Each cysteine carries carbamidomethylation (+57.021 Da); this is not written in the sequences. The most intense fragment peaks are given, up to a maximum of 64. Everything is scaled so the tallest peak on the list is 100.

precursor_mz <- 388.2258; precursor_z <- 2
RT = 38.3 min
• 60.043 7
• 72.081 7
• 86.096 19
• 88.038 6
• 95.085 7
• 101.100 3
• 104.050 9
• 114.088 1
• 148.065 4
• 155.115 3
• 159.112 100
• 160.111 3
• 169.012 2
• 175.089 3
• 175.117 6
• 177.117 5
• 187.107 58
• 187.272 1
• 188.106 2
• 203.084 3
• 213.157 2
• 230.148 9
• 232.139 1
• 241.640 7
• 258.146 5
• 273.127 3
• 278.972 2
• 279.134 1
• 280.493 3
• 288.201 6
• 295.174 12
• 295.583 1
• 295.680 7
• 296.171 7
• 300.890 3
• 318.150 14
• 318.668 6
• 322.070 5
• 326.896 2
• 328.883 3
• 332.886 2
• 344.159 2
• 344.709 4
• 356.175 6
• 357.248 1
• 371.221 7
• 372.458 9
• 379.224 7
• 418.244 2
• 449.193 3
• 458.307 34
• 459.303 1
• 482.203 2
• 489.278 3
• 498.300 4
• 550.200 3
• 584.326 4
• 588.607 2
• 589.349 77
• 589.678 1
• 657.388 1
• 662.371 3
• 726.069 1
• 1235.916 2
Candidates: {"SVMAVIR": "85%"}
Modified residues: none
Formula: C33H62N10O9S
Calculated monoisotopic mass: 774.4422 Da
Mass error: -6.6 ppm
Intensity explained: 69%
Cleavages seen: 5 of 6
Observed mass: 774.437 Da
Assigned peaks: {"159.112": "a2", "589.349": "y5", "187.107": "b2", "458.307": "y4", "86.096": "imm. L/I", "318.150": "b3", "295.174": "y5^2", "104.050": "imm. M", "60.043": "a1", "72.081": "imm. V", "379.224": "parent-18^2", "175.117": "y1", "288.201": "y2", "344.709": "y6^2", "175.089": "internal MA-28", "203.084": "internal MA", "213.157": "internal VI"}

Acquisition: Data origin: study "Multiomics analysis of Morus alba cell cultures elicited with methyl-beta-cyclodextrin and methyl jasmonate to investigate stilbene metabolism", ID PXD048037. The biological source of the sample is Morus alba. Sample details: material: suspension culture cells; extract: total protein, phenol extraction, tryptic digest; time: 72 h. Digest: trypsin. Instrument = 6550 iFunnel Q-TOF LC/MS; fragmentation = CID.